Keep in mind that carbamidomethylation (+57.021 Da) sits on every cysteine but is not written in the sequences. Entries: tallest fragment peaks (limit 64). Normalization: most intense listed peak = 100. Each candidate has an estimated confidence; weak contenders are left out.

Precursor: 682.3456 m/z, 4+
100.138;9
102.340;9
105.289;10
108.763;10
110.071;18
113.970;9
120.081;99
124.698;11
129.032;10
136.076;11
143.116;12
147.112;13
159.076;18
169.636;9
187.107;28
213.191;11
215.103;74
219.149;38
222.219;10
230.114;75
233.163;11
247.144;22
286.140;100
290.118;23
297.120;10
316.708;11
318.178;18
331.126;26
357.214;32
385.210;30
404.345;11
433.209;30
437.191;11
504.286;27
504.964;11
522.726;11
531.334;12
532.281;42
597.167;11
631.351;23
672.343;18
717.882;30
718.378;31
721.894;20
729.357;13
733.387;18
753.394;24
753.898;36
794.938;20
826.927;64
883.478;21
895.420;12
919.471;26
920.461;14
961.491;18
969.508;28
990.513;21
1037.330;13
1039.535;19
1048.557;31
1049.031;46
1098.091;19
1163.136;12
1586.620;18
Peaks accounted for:
* 230.114 = y2+ +PN
* 733.387 = y6+
* 919.471 = y7+ +W
* 990.513 = y8+ +A
* 717.882 = y12++
* 753.394 = y13++ +A
* 826.927 = y14++ +F
* 883.478 = y15++ +L
* 969.508 = y17++ +GD
* 215.103 = b2+ +VD
* 286.140 = b3+ +A
* 385.210 = b4+ +V
* 532.281 = b5+ +F
* 631.351 = b6+ +V
* 1039.535 = y19-H2O++
* 187.107 = a2+
* 357.214 = a4+
* 504.286 = a5+
* 159.076 = internal GT
* 290.118 = internal AAM[Oxidation]
* 331.126 = internal GTGD
* 433.209 = internal DAVF
* 437.191 = internal FAAM[Oxidation]
* 110.071 = immonium H
* 120.081 = immonium F
* 718.378 = y12++ isotope
* 753.898 = y13++ isotope
Sequences that fit:
1) VDAVFVGTGDLFAAM[Oxidation]LLAWTHKHPN (very high, 99%)
Calculated monoisotopic mass: 2725.3686 Da; Mass error: -5.6 ppm; Explained intensity: 64%; Bonds covered: 14 of 24; Source protein: Pyridoxal kinase (PDXK, O00764); Residues: 226-250; Organism: Homo sapiens

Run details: The origin of the sample is Homo sapiens. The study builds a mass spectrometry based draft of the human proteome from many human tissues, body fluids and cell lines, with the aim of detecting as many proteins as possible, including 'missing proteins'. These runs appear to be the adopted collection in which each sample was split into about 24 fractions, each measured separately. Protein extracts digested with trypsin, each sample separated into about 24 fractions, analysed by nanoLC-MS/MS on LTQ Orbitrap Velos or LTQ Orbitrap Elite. MS/MS fragmentation: HCD.